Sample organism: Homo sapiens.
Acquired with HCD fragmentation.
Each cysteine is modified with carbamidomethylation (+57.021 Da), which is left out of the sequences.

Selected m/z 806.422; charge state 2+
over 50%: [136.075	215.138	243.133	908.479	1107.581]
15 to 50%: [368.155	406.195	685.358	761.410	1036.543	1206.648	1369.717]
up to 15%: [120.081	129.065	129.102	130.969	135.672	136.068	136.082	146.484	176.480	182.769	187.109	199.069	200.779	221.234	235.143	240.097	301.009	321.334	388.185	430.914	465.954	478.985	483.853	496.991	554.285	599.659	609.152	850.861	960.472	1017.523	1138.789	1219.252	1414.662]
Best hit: EIYVAQFSEIKER [0.99]
Elemental formula: C73H114N18O23
Calculated monoisotopic mass: 1610.8304 Da
Intensity explained: 66%
Cleavages seen: 6 of 12
Observed mass: 1610.829 Da
Residues the ladder does not order: E1-I2, S8-R13
Annotated peaks: y6 (761.41); y7 (908.48); y8 (1036.54); y9 (1107.58); y9^2 (554.29); y10 (1206.65); y11 (1369.72); y11^2 (685.36); b2 (243.13); b3 (406.20); b3-H2O (388.19); a2 (215.14); immonium F (120.08); immonium Y (136.08)